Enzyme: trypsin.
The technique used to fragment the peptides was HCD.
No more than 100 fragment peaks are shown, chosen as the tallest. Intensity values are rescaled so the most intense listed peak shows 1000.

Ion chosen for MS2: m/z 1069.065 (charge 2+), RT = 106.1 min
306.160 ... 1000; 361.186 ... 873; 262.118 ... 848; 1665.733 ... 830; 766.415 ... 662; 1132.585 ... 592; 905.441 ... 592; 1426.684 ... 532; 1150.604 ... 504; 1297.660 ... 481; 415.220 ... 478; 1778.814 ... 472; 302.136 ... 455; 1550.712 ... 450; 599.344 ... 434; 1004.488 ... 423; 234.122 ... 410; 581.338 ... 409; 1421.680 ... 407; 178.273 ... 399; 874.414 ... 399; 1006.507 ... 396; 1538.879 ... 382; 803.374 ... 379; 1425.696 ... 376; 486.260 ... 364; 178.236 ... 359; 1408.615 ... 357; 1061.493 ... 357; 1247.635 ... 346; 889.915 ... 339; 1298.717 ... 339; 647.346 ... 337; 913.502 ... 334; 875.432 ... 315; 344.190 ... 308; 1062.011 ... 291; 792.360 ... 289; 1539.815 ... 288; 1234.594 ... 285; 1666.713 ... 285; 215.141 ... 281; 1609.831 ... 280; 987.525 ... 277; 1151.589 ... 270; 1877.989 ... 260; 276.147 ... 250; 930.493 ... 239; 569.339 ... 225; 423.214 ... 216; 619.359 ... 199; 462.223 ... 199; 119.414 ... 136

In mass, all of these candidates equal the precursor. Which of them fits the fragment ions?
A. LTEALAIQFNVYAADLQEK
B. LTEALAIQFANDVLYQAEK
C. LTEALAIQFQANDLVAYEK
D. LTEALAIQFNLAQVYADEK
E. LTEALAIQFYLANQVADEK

The answer is E, LTEALAIQFYLANQVADEK. Matched b and y ions stand at 6 for A, 6 for B, 6 for C, 7 for D and 11 for E.

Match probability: 99%
Assigned peaks: 215.141 [b2+], 302.136 [internal-TEA], 344.190 [b3+], 415.220 [b4+], 462.223 [y4+], 581.338 [b6-H2O+], 599.344 [b6+], 803.374 [y7+], 874.414 [y8+], 987.525 [y9+], 1132.585 [b10-H2O+], 1150.604 [b10+], 1297.660 [y11+], 1425.696 [y12+], 1609.831 [y14+]